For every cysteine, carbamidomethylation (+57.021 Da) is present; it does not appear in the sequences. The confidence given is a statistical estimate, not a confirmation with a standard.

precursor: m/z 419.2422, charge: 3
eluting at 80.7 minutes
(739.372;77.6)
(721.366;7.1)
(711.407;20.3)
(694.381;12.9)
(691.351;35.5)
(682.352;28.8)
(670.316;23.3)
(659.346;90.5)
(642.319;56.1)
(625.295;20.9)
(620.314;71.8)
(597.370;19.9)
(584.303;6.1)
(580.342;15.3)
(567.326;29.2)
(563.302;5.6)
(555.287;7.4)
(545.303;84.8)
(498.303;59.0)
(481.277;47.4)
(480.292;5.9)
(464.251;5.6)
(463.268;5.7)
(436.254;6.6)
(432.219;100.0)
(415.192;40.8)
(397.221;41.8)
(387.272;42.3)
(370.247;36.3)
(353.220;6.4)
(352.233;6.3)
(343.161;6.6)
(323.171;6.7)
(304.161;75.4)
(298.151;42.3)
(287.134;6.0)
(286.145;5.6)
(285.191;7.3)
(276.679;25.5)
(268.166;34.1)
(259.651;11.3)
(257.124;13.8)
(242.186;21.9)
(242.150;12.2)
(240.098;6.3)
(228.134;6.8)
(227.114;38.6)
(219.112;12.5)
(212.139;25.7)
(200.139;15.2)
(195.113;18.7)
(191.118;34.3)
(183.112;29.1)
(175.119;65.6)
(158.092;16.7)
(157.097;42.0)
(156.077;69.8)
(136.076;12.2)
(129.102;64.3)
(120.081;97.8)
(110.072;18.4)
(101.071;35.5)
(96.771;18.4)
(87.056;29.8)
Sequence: KLQQVNLQER
Probability correct: 99%
Mods: none | Precursor error: +0.3 ppm | Intensity explained: 46% | Bonds covered: 8 of 9 | Observed mass: 1254.705 Da
Peak labels: 175.12 -> y1 | 304.16 -> y2 | 432.22 -> y3 | 545.30 -> y4 | 659.35 -> y5 | 242.19 -> b2 | 370.25 -> b3 | 498.30 -> b4 | 597.37 -> b5 | 711.41 -> b6 | 158.09 -> y1-NH3 | 287.13 -> y2-NH3 | 415.19 -> y3-NH3 | 642.32 -> y5-NH3 | 352.23 -> b3-H2O | 353.22 -> b3-NH3 | 480.29 -> b4-H2O | 481.28 -> b4-NH3 | 580.34 -> b5-NH3 | 694.38 -> b6-NH3 | 200.14 -> internal-QV-CO | 228.13 -> internal-QV | 242.15 -> internal-LQ | 257.12 -> internal-QQ | 87.06 -> N immonium | 101.07 -> Q immonium

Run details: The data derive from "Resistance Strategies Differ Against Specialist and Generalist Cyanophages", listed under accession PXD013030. The protein sample was treated with trypsin for digestion. Spectra were acquired by HCD fragmentation; the instrument was Q Exactive.